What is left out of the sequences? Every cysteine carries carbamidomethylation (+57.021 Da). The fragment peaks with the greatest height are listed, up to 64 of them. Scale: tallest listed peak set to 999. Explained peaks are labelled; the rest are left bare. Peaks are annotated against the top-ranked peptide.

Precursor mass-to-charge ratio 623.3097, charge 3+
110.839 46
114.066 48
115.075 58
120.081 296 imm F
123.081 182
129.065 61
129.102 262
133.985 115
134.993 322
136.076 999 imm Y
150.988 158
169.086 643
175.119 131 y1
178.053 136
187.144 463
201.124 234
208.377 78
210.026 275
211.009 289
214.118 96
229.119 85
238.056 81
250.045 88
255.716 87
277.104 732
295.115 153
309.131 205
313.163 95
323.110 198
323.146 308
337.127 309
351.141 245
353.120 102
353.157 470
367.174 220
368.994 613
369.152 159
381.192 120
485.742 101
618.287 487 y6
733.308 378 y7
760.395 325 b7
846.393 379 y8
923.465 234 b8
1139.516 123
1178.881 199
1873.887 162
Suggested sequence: KGVAFQEYVIDGDEAAR
Estimated probability: 0.90
Mods: none
Share of listed intensity explained: 28%
Backbone bonds with an ion: 6 of 16
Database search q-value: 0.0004
Measured neutral mass: 1866.907 Da

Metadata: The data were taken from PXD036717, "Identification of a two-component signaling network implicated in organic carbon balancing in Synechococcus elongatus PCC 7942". The biological source of the sample is Synechococcus elongatus PCC 7942 = FACHB-805. The study looks for two-component signaling proteins in Synechococcus elongatus PCC 7942 that may sense sugar or energy status, using a strain engineered to export sucrose (CscB-SPS). Proximity labeling with APEX2 fused to RpaA, CikB, ManS or NblS mapped the protein interactors of each factor against the parent strain without the fusion. The runs here are combined search outputs for each bait-versus-control comparison. The proteins underwent trypsin digestion. Mass spectrometer used: Q Exactive. Fragment peaks have been charge-reduced to 1+ wherever their charge could be determined.